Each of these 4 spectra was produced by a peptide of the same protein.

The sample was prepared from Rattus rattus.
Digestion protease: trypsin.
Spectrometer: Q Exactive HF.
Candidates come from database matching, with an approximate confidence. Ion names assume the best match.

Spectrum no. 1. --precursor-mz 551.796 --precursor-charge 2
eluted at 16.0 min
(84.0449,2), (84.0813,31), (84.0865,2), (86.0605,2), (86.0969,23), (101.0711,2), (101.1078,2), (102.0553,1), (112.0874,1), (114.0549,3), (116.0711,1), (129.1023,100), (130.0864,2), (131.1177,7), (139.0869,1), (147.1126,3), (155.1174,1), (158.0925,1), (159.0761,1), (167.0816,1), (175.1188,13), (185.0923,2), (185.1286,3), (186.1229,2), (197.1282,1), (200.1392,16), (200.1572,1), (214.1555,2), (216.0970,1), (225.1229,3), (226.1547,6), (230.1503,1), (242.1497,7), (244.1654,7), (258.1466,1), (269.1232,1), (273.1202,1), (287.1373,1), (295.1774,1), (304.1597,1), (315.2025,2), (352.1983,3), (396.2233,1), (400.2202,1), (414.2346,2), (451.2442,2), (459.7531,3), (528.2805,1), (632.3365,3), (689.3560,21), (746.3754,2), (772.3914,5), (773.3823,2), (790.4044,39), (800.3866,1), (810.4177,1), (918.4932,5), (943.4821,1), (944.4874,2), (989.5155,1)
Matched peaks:
84.0449	imm. E-H2O
84.0813	imm. K-NH3
86.0605	a1
86.0969	imm. L/I
101.0711	imm. Q
101.1078	imm. K
102.0553	imm. E
112.0874	imm. R-NH3
114.0549	b1
158.0925	y1-NH3
167.0816	b2-H2O
175.1188	y1
185.0923	b2
273.1202	internal-GSQ
287.1373	y2-NH3
295.1774	b3-H2O
304.1597	y2
396.2233	b4-H2O
400.2202	b8++
414.2346	b4
451.2442	y8-NH3++
459.7531	y8++
528.2805	y4-NH3
632.3365	y5
689.3560	y6
772.3914	y7-H2O
773.3823	y7-NH3
790.4044	y7
918.4932	y8
What it could be: {"[+42.0106]-AAKTGSQLER": "99%"}

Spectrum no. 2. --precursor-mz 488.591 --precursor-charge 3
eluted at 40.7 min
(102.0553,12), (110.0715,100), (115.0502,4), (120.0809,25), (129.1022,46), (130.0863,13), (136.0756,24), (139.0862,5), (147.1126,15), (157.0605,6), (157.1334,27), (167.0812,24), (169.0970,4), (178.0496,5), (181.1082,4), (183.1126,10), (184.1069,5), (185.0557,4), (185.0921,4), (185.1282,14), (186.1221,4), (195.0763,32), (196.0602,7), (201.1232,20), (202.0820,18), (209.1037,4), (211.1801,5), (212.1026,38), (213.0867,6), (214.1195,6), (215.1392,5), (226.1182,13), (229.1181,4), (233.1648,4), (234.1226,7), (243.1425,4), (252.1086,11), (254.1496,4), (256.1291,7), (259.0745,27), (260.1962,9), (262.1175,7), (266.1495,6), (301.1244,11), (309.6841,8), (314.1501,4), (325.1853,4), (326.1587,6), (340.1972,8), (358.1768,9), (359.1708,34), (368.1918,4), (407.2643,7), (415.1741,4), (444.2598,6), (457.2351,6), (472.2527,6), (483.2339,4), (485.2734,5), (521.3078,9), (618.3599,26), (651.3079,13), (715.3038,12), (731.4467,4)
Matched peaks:
102.0553	a1
120.0809	imm. F
129.1022	y1-H2O
130.0863	y1-NH3
147.1126	y1
213.0867	b2-CH4SO
259.0745	b2-H2O
260.1962	y2
309.6841	y5++
325.1853	internal-LPN
359.1708	internal-PNF
407.2643	y3
472.2527	internal-LPNF
521.3078	y4
618.3599	y5
715.3038	b6-H2O
731.4467	y6
What it could be: {"EM[+15.9949]VNKDLPNFLK": "99%"}

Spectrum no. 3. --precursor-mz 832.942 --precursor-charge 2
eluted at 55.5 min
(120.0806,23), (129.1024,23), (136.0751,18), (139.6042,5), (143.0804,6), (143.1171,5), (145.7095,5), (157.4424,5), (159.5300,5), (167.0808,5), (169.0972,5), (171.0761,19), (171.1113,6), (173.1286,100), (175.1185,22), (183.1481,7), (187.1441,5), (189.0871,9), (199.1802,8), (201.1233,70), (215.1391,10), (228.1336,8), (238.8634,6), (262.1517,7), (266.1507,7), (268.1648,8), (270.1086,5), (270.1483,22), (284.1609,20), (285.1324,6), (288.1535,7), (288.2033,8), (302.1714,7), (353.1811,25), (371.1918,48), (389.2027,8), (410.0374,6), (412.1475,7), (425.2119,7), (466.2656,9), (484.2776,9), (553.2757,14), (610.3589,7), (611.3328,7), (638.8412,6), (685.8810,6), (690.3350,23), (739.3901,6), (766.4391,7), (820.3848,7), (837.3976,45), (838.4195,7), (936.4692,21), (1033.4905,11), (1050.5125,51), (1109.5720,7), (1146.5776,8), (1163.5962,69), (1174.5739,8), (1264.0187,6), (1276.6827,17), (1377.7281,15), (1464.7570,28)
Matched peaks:
120.0806	imm. F
136.0751	imm. Y
171.0761	internal-ST-H2O
173.1286	a2
175.1185	y1
187.1441	internal-TI-CO
189.0871	internal-ST
201.1233	b2
215.1391	internal-TI
228.1336	internal-IN
262.1517	y2
270.1483	b3-H2O
284.1609	internal-IST-H2O
285.1324	internal-FH
288.1535	b3
302.1714	internal-IST
371.1918	b4-H2O
389.2027	b4
425.2119	y3
484.2776	b5-H2O
553.2757	y4
638.8412	y10++
690.3350	y5
820.3848	y6-NH3
837.3976	y6
936.4692	y7
1033.4905	y8-NH3
1050.5125	y8
1146.5776	y9-NH3
1163.5962	y9
1276.6827	y10
1377.7281	y11
1464.7570	y12
What it could be: {"SISTIINVFHQYSR": "99%"}

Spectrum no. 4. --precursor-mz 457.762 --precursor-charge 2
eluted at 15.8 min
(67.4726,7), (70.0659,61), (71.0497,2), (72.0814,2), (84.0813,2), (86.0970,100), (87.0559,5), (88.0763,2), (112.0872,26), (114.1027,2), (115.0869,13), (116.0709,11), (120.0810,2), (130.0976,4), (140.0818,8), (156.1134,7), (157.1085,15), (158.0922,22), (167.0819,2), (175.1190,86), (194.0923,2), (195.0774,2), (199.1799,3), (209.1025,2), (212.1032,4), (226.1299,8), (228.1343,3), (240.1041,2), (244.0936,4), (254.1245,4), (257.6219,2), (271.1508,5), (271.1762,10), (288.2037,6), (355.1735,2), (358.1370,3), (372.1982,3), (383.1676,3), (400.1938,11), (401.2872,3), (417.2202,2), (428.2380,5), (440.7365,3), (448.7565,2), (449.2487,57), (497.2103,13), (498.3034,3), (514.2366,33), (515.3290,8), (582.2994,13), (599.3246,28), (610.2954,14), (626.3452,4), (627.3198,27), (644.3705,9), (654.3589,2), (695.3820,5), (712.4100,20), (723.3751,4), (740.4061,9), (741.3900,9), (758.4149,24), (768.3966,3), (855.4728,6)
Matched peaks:
86.0970	imm. L/I
87.0559	imm. N
112.0872	imm. R-NH3
157.1085	y1-H2O
158.0922	y1-NH3
175.1190	y1
228.1343	internal-NL
244.0936	internal-NE
254.1245	b2-NH3
257.6219	b4++
271.1508	b2
271.1762	y2-NH3
288.2037	y2
358.1370	internal-NEN
372.1982	a3
383.1676	b3-NH3
400.1938	b3
401.2872	y3
448.7565	precursor-H2O++
449.2487	precursor-NH3++
497.2103	b4-NH3
498.3034	y4-NH3
514.2366	b4
515.3290	y4
599.3246	a5
610.2954	b5-NH3
627.3198	b5
644.3705	y5
712.4100	a6
723.3751	b6-NH3
740.4061	b6
741.3900	y6-NH3
758.4149	y6
What it could be: {"RNENLLR": "99%"}

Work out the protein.
Protein S100-A9 (S100a9, P50116, Rattus norvegicus).

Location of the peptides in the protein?
AAKTGSQLER (2-11), SISTIINVFHQYSR (12-25), EMVNKDLPNFLK (40-51), RNENLLR (55-61).

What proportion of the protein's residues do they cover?
43 of 113 residues, which is 38%.